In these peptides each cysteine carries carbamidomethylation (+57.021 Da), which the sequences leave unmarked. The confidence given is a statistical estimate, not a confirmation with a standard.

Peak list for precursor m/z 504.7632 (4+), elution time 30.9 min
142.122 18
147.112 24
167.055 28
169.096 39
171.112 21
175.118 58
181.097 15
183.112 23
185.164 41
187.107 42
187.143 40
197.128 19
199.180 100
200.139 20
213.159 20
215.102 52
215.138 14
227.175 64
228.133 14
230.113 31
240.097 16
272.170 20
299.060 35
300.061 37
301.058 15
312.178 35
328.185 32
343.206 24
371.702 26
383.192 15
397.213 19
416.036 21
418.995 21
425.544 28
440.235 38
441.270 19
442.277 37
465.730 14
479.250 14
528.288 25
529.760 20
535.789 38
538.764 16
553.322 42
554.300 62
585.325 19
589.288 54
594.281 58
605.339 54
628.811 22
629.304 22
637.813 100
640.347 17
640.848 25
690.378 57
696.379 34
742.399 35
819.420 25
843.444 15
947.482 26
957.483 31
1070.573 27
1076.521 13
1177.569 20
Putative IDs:
  ILVDVSNPTEQEHLQHR picked at isotope +1: 0.90
Molecular formula: C86H139N27O29; Theoretical neutral mass: 2014.0232 Da; Explained intensity: 40%; Source protein: Metalloreductase STEAP3 (STEAP3, Q658P3); Residues: 110-126; Residues the ladder does not order: V3-D4, V5-N7
Annotation: 175.118 = y1, 312.178 = y2, 440.235 = y3, 553.322 = y4, 690.378 = y5, 819.420 = y6, 947.482 = y7, 1076.521 = y8, 538.764 = y8 2+, 1177.569 = y9, 589.288 = y9 2+, 637.813 = y10 2+, 425.544 = y10 3+, 227.175 = b2, 441.270 = b4, 465.730 = y7-NH3 2+, 529.760 = y8-H2O 2+, 628.811 = y10-H2O 2+, 629.304 = y10-NH3 2+, 199.180 = a2, 328.185 = int LVD

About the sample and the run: Species sampled: Homo sapiens. Proteomic study of a single rheumatoid arthritis patient with inadequate response to DMARDs, sampled before and after 4 months of IL6 receptor inhibition with tocilizumab. Five leukocyte populations (CD14, CD4, CD8, CD19, CD56) were isolated by positive enrichment and profiled, with three replicate runs per population and time point. Conditions of this sample: clinical group: rheumatoid arthritis; material: CD8+ T cells; treatment: tocilizumab; time: 4 months; method: LC-MS/MS Q Exactive. Enzyme: trypsin. For these spectra the fragmentation method was HCD.